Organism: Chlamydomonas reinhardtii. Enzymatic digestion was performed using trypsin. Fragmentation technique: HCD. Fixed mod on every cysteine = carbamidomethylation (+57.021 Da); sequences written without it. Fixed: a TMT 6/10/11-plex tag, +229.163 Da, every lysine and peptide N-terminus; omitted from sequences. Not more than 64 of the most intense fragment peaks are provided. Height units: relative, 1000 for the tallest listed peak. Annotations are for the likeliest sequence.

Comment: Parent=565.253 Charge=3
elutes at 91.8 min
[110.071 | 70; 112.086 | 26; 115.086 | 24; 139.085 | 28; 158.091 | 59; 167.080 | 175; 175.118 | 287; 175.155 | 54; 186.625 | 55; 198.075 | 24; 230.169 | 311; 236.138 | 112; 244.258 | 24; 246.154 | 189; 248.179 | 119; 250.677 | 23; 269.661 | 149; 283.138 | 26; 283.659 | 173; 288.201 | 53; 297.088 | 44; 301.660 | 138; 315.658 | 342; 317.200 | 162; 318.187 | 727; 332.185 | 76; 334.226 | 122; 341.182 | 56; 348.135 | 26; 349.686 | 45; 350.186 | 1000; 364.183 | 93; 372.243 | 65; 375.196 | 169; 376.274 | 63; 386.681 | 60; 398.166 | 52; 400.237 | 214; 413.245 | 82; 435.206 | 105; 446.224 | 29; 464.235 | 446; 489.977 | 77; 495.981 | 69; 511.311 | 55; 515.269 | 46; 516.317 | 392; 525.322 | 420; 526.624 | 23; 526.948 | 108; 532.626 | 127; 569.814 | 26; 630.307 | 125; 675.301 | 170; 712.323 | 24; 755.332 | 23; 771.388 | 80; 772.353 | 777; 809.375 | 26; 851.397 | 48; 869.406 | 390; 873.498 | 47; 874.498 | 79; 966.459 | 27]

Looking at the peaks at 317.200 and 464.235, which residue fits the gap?
The peaks are 147.035 apart, matching methionine (M) with oxidation with residue mass 147.035.

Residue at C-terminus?
Residue: arginine (R).

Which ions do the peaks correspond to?
175.118 → y(1)
246.154 → y(2)
375.196 → y(3)
675.301 → y(6)
772.353 → y(7)
386.681 → y(7)^2
869.406 → y(8)
435.206 → y(8)^2
966.459 → y(9)
317.200 → b(1)
464.235 → b(2)
158.091 → y(1)-NH3
755.332 → y(7)-NH3
851.397 → y(8)-H2O
400.237 → b(2)-CH4SO
446.224 → b(2)-H2O
630.307 → b(4)-H3PO4
283.138 → PGQ internal
398.166 → PGQD internal
112.086 → imm(R-NH3)
230.169 → intact tag

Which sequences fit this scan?
SM[Oxidation]PS[Phospho]PPPGQDEAR
Est. probability: 99%

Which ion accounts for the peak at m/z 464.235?
The ion b(2) accounts for m/z 464.235: the first 2 residues (SM), charge 1+.

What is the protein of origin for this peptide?
Cyclic nucleotide-binding domain-containing protein (CHLRE_07g354650v5, A0A2K3DLJ1), residues 1268 to 1280.